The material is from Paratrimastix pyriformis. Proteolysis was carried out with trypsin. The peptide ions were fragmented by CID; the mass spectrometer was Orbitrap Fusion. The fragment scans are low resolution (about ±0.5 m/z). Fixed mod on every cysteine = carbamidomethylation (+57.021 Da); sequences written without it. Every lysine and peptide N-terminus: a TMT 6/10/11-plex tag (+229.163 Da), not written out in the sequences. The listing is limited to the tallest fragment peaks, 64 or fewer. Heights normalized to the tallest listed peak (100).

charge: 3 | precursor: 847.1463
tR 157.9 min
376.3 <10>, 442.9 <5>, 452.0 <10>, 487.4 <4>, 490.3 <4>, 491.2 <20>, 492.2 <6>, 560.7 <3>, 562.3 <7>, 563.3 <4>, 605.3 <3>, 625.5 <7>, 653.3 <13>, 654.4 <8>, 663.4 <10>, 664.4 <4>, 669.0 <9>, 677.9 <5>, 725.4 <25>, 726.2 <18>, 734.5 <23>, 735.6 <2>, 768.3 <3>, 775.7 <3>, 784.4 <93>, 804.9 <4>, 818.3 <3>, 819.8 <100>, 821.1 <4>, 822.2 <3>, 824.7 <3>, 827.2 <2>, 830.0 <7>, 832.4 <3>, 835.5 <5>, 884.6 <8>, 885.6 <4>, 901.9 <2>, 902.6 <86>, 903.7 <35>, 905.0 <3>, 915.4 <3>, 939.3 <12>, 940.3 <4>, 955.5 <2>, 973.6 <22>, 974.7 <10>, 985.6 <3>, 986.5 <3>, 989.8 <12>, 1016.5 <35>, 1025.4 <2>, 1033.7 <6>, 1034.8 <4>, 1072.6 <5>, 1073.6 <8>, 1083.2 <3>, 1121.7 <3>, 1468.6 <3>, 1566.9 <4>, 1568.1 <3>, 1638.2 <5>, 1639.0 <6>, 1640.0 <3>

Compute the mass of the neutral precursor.
2538.417 Da, obtained as 3 × (m/z − 1.00728).

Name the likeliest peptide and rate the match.
LFYPPSVSFSLVAPAATADK - 0.99

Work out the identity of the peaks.
| m/z | ion |
|---|---|
| 376.3 | y1 |
| 452.0 | y7²⁺ |
| 487.4 | y8²⁺ |
| 490.3 | b2 |
| 491.2 | y2 |
| 492.2 | y2+i |
| 562.3 | y3 |
| 625.5 | a3 |
| 653.3 | b3 |
| 663.4 | y4 |
| 664.4 | y4+i |
| 669.0 | b10-H2O²⁺ |
| 677.9 | b10²⁺ |
| 725.4 | b11-H2O²⁺ |
| 734.5 | y5 |
| 735.6 | y5+i |
| 784.4 | b12²⁺ |
| 819.8 | b13²⁺ |
| 884.6 | y7-H2O |
| 902.6 | y7 |
| 939.3 | b16²⁺ |
| 955.5 | y8-H2O |
| 973.6 | y8 |
| 974.7 | y8+i |
| 989.8 | b17²⁺ |
| 1033.7 | b7 |
| 1034.8 | b7+i |
| 1072.6 | y9 |
| 1073.6 | b19-H2O²⁺ |
| 1566.9 | b12 |
| 1568.1 | b12+i |

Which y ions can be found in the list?
y1, y2, y3, y4, y5, y7, y8 and y9.

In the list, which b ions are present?
b2, b3, b7, b10, b12, b13, b16 and b17.

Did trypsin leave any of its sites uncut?
No missed sites.